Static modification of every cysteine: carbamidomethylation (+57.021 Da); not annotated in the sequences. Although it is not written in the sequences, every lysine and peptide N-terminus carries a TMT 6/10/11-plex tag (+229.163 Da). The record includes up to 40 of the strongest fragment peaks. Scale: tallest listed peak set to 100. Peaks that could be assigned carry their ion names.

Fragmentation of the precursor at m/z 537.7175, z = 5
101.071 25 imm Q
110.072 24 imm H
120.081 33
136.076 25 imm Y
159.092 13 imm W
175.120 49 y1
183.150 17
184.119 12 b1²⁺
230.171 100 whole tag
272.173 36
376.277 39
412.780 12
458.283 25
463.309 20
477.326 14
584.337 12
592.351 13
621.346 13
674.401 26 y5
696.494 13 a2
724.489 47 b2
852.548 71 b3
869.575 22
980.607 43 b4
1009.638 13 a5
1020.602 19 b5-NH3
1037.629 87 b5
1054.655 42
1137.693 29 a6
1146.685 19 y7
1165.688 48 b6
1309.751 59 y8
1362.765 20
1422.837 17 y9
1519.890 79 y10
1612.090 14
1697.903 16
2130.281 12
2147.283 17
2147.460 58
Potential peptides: {"HKQQGQPLYKDSWLLR": "99%"}
PTMs: only the fixed ones | Calculated mass: 2683.5531 Da | Mass error: -0.7 ppm | Share of listed intensity explained: 65% | Backbone bonds with an ion: 11 of 15 | Taxon: Homo sapiens | Residues whose order the peaks leave open: K10-D11, S12-L15

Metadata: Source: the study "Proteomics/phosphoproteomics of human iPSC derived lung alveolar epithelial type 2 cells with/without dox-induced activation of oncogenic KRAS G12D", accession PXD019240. Organism(s): Homo sapiens. Recorded for this sample: strain: iPSC line with NKX2-1 GFP and SFTPC tdTomato reporters; material: iPSC-derived alveolar epithelial type 2 cells; genotype: doxycycline-inducible KRAS G12D in AAVS1; extract: whole proteome; tmt mix: doxycycline vs vehicle. The peptides come from proteins digested with trypsin. Acquired on Q Exactive HF-X. Processing: isotope clusters collapsed and converted to charge 1; other peaks left as measured.